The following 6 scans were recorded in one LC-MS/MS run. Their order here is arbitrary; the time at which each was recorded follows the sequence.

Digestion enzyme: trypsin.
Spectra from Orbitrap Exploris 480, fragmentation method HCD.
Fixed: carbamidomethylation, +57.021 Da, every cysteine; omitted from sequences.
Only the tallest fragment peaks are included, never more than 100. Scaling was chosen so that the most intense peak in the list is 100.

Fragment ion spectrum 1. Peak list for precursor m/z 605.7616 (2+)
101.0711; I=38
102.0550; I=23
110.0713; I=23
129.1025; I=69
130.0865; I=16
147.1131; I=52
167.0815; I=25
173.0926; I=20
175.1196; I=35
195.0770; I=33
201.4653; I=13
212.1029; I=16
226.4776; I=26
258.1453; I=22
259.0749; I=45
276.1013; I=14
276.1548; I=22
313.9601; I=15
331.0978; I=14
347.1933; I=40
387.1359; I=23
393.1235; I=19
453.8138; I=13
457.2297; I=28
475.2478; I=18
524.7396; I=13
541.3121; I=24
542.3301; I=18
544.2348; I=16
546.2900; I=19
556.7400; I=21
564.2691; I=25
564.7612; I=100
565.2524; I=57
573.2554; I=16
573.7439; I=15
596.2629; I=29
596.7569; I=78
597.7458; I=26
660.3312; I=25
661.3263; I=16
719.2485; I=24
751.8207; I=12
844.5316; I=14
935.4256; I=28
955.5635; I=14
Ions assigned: y_1+ +K (147.1131) | y_2+ +E (276.1548) | y_3+ +A (347.1933) | y_4+ +Q (475.2478) | y_5+ +A (546.2900) | y_6+ +N (660.3312) | y_8+ +QM[+15.9949] (935.4256) | b_2+ +QM[+15.9949] (276.1013) | y_1-H2O+ (129.1025) | y_1-NH3+ (130.0865) | y_2-H2O+ (258.1453) | b_2-CH4SO+ (212.1029) | b_2-NH3+ (259.0749) | b_3-NH3+ (387.1359) | b_6-NH3+ (719.2485) | a_1+ (101.0711) | precursor-H2O++ (596.7569) | Imm-E (102.0550)
Candidate peptides:
* QM[+15.9949]QM[+15.9949]NAQAEK: 99%
tR = 4.2 min

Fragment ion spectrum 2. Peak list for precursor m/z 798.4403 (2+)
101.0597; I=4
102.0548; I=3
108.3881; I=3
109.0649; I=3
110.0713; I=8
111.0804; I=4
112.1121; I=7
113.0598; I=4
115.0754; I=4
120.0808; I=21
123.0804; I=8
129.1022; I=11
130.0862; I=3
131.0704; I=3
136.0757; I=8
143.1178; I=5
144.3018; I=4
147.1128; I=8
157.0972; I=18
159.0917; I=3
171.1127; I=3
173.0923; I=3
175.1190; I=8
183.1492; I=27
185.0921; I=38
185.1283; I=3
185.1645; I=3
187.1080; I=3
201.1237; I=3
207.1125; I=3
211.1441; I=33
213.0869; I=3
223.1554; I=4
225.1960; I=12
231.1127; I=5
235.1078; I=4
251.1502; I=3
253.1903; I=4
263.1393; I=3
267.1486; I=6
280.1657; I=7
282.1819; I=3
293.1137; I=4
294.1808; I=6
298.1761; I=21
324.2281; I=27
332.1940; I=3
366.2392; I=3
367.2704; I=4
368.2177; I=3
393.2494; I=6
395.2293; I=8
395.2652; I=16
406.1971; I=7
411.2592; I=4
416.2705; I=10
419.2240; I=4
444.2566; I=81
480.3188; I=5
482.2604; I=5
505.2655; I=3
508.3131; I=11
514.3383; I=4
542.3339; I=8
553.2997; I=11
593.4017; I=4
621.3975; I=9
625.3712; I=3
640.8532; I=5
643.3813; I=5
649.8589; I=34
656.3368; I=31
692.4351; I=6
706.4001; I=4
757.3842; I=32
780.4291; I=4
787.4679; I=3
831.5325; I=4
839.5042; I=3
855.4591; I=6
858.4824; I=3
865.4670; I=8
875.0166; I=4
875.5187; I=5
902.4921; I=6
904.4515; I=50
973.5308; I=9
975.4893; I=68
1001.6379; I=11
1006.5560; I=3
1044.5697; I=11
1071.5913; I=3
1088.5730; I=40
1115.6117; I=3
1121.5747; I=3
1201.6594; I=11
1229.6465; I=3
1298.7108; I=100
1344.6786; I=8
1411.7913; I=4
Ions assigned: y_1+ +R (175.1190) | y_4+ +PAT (444.2566) | y_6+ +PD (656.3368) | y_7+ +T (757.3842) | y_8+ +F (904.4515) | y_9+ +A (975.4893) | y_10+ +L (1088.5730) | y_11+ +L (1201.6594) | y_12+ +P (1298.7108) | y_12++ (649.8589) | y_13+ +I (1411.7913) | y_13++ (706.4001) | b_2+ +SP (185.0921) | b_3+ +I (298.1761) | b_4+ +P (395.2293) | b_5+ +L (508.3131) | b_6+ +L (621.3975) | b_7+ +A (692.4351) | b_8+ +F (839.5042) | y_12-H2O++ (640.8532) | b_3-H2O+ (280.1657) | a_2+ (157.0972) | a_5+ (480.3188) | a_6+ (593.4017) | internal AT (173.0923) | internal PI-CO (183.1492) | internal LA (185.1283) | internal PI (211.1441) | internal PD (213.0869) | internal IPL (324.2281) | internal LAF (332.1940) | internal PLLA (395.2652) | internal PLLAF (542.3339) | internal PLLAFT (643.3813) | Imm-F (120.0808)
Candidate peptides:
* SPIPLLAFTPDPATR: 99%
tR = 49.6 min

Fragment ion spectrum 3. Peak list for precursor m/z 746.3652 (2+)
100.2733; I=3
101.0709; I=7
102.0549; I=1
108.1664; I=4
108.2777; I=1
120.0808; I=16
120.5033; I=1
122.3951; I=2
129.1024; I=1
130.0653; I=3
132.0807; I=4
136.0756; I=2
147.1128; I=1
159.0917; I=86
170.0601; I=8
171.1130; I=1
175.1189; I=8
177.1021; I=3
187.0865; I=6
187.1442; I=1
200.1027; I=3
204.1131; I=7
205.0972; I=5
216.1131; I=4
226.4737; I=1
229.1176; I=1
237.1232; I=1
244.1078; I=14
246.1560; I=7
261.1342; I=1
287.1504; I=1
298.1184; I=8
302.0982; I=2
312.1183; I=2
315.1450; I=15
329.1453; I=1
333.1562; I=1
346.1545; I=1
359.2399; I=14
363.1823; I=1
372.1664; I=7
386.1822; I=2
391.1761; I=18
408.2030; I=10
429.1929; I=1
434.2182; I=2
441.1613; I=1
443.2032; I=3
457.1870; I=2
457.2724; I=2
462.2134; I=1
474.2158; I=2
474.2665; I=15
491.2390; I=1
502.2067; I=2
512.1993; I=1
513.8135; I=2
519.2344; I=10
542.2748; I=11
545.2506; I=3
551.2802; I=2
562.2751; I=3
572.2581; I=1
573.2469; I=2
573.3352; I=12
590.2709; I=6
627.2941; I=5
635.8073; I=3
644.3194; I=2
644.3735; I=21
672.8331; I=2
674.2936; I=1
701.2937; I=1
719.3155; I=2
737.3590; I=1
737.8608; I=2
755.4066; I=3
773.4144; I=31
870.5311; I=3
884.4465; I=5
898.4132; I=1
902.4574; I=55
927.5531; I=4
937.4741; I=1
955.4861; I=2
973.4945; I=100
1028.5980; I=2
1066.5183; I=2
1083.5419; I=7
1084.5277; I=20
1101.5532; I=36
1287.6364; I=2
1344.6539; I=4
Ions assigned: y_1+ +R (175.1189) | y_2+ +A (246.1560) | y_3+ +I (359.2399) | y_4+ +D (474.2665) | y_5+ +V (573.3352) | y_6+ +A (644.3735) | y_7+ +E (773.4144) | y_8+ +E (902.4574) | y_9+ +A (973.4945) | y_10+ +Q (1101.5532) | y_10++ (551.2802) | y_11+ +W (1287.6364) | y_11++ (644.3194) | y_12+ +G (1344.6539) | y_12++ (672.8331) | b_2+ +FG (205.0972) | b_3+ +W (391.1761) | b_4+ +Q (519.2344) | b_5+ +A (590.2709) | b_6+ +E (719.3155) | y_7-H2O+ (755.4066) | y_8-H2O+ (884.4465) | y_9-H2O+ (955.4861) | y_10-H2O+ (1083.5419) | y_10-NH3+ (1084.5277) | y_10-H2O++ (542.2748) | y_11-NH3++ (635.8073) | b_2-H2O+ (187.0865) | b_4-NH3+ (502.2067) | b_5-H2O+ (572.2581) | b_5-NH3+ (573.2469) | a_2+ (177.1021) | a_3+ (363.1823) | a_4+ (491.2390) | a_5+ (562.2751) | precursor-H2O++ (737.3590) | internal AV (171.1130) | internal QA (200.1027) | internal GW-CO (216.1131) | internal DI (229.1176) | internal GW (244.1078) | internal WQ-CO (287.1504) | internal WQ (315.1450) | internal QAE (329.1453) | internal GWQ (372.1664) | internal WQA (386.1822) | internal GWQA (443.2032) | Imm-Q (101.0709) | Imm-E (102.0549) | Imm-F (120.0808) | Imm-W (159.0917) | precursor-H2O++ iso1 (737.8608)
Candidate peptides:
* FGWQAEEAVDIAR: 99%
tR = 43.1 min

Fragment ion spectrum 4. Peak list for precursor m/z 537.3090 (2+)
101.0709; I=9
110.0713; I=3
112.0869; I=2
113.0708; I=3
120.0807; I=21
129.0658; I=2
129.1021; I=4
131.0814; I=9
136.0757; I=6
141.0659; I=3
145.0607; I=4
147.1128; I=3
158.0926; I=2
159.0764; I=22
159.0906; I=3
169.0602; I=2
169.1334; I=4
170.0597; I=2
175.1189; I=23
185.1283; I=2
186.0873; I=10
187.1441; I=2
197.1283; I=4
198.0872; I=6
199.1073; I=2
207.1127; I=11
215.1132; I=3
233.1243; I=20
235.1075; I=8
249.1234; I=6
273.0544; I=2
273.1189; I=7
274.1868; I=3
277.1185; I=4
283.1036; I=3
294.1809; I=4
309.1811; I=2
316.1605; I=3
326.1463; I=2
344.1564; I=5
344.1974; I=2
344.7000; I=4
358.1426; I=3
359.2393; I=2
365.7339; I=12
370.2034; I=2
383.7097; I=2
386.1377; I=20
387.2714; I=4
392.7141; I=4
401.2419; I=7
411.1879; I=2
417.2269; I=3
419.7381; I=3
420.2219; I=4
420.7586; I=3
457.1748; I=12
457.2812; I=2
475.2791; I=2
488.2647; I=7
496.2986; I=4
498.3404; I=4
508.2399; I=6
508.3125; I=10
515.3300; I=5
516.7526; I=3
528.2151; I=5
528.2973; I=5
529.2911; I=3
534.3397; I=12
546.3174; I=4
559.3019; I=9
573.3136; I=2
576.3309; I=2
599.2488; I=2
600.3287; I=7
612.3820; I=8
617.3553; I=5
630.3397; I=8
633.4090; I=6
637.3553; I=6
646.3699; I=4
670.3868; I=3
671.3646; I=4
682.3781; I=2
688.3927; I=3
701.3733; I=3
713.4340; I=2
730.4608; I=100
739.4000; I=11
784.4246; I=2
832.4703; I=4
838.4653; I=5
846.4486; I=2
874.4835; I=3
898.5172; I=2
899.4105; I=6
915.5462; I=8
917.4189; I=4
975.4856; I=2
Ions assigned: y_1+ +R (175.1189) | y_2+ +V (274.1868) | y_3+ +L (387.2714) | y_4+ +F (534.3397) | y_5+ +V (633.4090) | y_6+ +P (730.4608) | y_6++ (365.7339) | y_8+ +GQ (915.5462) | b_2+ +AS (159.0764) | b_4+ +GQ (344.1564) | y_1-NH3+ (158.0926) | y_6-NH3+ (713.4340) | y_8-NH3+ (898.5172) | b_2-H2O+ (141.0659) | b_3-H2O+ (198.0872) | b_4-H2O+ (326.1463) | a_2+ (131.0814) | a_4+ (316.1605) | internal SGQ (273.1189) | internal PVF (344.1974) | internal PVFL (457.2812) | Imm-Q (101.0709) | Imm-R-NH3 (112.0869) | Imm-F (120.0807)
Candidate peptides:
* ASGQPVFLVR: 99%
tR = 36.1 min

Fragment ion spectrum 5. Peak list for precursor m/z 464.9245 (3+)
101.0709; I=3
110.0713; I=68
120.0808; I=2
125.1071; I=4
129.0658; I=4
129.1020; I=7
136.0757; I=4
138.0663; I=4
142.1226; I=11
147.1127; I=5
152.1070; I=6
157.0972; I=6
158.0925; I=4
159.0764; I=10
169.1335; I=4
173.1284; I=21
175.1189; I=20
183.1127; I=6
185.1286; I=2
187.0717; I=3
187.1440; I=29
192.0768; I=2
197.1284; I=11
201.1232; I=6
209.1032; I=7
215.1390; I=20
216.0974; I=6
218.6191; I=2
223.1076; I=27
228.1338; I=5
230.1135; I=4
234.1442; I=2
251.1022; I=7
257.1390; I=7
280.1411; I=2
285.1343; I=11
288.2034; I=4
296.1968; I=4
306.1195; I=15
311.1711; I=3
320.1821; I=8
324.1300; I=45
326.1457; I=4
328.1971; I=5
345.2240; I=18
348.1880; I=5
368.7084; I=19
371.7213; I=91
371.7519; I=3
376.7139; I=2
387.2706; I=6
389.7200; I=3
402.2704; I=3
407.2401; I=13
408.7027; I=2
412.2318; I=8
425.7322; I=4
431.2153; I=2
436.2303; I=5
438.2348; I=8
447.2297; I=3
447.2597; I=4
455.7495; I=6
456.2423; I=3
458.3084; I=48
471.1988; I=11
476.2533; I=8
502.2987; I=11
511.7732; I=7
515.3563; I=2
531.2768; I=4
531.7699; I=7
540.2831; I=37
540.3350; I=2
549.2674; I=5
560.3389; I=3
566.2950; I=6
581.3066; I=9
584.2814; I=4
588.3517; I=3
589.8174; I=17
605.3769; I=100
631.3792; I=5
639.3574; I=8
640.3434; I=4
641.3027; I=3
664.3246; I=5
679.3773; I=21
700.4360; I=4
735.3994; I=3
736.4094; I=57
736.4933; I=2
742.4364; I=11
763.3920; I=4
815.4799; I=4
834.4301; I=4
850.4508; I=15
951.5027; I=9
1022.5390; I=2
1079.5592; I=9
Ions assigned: y_1+ +R (175.1189) | y_2+ +L (288.2034) | y_3+ +V (387.2706) | y_4+ +D (502.2987) | y_5+ +H (639.3574) | y_5++ (320.1821) | y_6+ +P (736.4094) | y_6++ (368.7084) | y_7+ +N (850.4508) | y_7++ (425.7322) | y_8+ +T (951.5027) | y_8++ (476.2533) | y_9+ +A (1022.5390) | y_9++ (511.7732) | y_10+ +G (1079.5592) | y_10++ (540.2831) | y_11++ +V (589.8174) | y_12++ +T (640.3434) | b_2+ +LT (215.1390) | y_1-NH3+ (158.0925) | y_10-H2O++ (531.2768) | y_10-NH3++ (531.7699) | y_11-NH3++ (581.3066) | b_2-H2O+ (197.1284) | b_3-H2O+ (296.1968) | a_2+ (187.1440) | internal VGA (228.1338) | internal GAT (230.1135) | Imm-H (110.0713)
Candidate peptides:
* LTVGATNPHDVLR: 99%
Probable co-eluting peptide: DAHFIGLR [z=2] - b_2+ (187.0717) | b_3+ (324.1300) | y_3+ (345.2240) | y_4+ (458.3084) | b_4+ (471.1988) | b_5+ (584.2814) | y_5+ (605.3769) | b_6+ (641.3027) | y_6+ (742.4364)
tR = 29.3 min

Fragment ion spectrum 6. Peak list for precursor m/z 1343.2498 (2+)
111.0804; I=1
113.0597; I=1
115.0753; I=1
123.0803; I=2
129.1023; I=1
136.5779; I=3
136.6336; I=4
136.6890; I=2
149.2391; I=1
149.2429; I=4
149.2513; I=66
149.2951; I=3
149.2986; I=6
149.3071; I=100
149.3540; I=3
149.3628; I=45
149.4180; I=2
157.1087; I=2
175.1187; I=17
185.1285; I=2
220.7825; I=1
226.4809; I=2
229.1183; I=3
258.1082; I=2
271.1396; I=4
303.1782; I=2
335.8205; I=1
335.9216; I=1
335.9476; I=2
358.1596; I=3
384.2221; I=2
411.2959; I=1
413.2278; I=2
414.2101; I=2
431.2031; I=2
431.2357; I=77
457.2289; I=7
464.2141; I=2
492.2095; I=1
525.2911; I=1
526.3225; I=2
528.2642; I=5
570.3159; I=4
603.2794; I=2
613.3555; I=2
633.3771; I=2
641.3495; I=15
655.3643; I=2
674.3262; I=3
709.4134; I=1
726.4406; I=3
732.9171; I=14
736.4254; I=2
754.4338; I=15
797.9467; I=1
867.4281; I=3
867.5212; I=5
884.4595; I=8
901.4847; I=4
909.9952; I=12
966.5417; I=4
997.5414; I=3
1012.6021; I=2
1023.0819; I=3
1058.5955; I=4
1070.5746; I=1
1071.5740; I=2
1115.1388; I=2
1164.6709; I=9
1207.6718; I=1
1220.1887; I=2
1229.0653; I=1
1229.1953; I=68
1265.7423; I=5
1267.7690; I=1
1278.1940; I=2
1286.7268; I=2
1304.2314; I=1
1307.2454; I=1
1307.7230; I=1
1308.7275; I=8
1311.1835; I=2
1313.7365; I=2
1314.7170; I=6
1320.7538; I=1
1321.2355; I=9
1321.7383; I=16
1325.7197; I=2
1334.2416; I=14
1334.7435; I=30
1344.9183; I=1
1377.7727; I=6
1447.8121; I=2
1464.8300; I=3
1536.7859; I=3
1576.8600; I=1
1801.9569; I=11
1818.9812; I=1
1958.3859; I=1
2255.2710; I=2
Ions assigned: y_1+ +R (175.1187) | y_2+ +Q (303.1782) | y_3+ +Q (431.2357) | y_5+ +GD (603.2794) | y_6+ +A (674.3262) | y_8+ +PL (884.4595) | y_9+ +L (997.5414) | y_12+ +PTI (1308.7275) | y_13+ +R (1464.8300) | y_13++ (732.9171) | y_17+ (1818.9812) | y_17++ (909.9952) | y_18++ +L (966.5417) | y_19++ +L (1023.0819) | y_20++ +A (1058.5955) | y_21++ +I (1115.1388) | y_22++ +V (1164.6709) | y_23++ +E (1229.1953) | b_2+ +LD (229.1183) | b_3+ +E (358.1596) | b_4+ +V (457.2289) | b_5+ +I (570.3159) | b_6+ +A (641.3495) | b_7+ +L (754.4338) | b_8+ +L (867.5212) | b_13+ (1377.7727) | b_22+ (2255.2710) | y_1-H2O+ (157.1087) | y_3-H2O+ (413.2278) | y_3-NH3+ (414.2101) | y_8-NH3+ (867.4281) | y_13-NH3+ (1447.8121) | y_17-NH3+ (1801.9569) | y_17-NH3++ (901.4847) | y_23-H2O++ (1220.1887) | y_24-NH3++ (1278.1940) | b_7-H2O+ (736.4254) | a_6+ (613.3555) | a_7+ (726.4406) | precursor-H2O++ (1334.2416) | precursor-NH3++ (1334.7435) | internal IA (185.1285) | internal GAE (258.1082) | internal IALL (411.2959)
Candidate peptides:
* LDEVIALLPGAERPTILPLAGDQQR: 99%
tR = 49.9 min